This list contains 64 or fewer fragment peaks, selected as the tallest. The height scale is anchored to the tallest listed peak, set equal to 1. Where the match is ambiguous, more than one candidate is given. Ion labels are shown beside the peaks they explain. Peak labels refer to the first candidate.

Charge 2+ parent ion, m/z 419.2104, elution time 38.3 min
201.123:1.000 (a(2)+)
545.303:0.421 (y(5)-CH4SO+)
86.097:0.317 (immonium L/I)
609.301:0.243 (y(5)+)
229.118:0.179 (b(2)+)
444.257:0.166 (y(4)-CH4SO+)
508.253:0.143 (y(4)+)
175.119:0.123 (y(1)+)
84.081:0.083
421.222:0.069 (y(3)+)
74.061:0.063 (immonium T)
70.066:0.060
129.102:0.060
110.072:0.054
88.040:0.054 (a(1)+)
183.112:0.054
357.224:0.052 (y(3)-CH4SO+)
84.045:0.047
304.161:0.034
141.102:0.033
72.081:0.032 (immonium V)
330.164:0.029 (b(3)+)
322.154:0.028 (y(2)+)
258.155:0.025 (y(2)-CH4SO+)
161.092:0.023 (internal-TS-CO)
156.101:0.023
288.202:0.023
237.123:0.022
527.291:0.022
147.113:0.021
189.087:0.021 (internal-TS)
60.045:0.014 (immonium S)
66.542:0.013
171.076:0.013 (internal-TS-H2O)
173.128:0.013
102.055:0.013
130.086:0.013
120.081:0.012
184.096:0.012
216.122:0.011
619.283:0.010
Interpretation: DLTSVM(ox)R, 0.99
Bond coverage: 5 of 6; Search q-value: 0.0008; Species: Mus musculus; Neutral mass: 836.406 Da; Order not fixed by the main ion series: D1-L2

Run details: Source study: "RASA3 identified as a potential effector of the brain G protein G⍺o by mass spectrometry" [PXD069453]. The sample was obtained from Mus musculus. Conditions of this sample: material: whole brain lysate immunoprecipitate; treatment: control IgG IP; extract: gel plug in-gel tryptic digest. Peptides were produced with trypsin as the protease. Tandem mass spectra were obtained on Q Exactive Plus.